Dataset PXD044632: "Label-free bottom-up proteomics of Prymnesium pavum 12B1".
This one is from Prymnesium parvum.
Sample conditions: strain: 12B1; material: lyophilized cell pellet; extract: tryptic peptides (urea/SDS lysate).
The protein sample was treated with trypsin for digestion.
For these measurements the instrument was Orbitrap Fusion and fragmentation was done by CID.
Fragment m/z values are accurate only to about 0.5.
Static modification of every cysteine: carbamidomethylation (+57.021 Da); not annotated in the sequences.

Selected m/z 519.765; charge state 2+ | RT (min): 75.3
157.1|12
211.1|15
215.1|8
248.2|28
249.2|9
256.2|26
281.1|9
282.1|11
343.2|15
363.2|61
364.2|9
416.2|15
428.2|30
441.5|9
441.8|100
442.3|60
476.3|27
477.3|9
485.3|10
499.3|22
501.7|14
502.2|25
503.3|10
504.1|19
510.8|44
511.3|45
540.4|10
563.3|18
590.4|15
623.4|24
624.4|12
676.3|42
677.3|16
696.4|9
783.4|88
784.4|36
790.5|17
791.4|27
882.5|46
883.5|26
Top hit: GVVCFLDTK [very strong, 99%]
Share of listed intensity explained: 65% | Protein's organism: Prymnesium parvum | Observed mass: 1037.515 Da | Stretches of unproven order: G1-V2, T8-K9
Annotation: {"157.1": "b2", "248.2": "y2", "256.2": "b3", "363.2": "y3", "364.2": "y3 iso1", "416.2": "b4", "441.8": "y7^2+", "476.3": "y4", "477.3": "y4 iso1", "510.8": "p-18^2+", "563.3": "b5", "623.4": "y5", "624.4": "y5 iso1", "676.3": "b6", "677.3": "b6 iso1", "783.4": "y6", "784.4": "y6 iso1", "791.4": "b7", "882.5": "y7", "883.5": "y7 iso1"}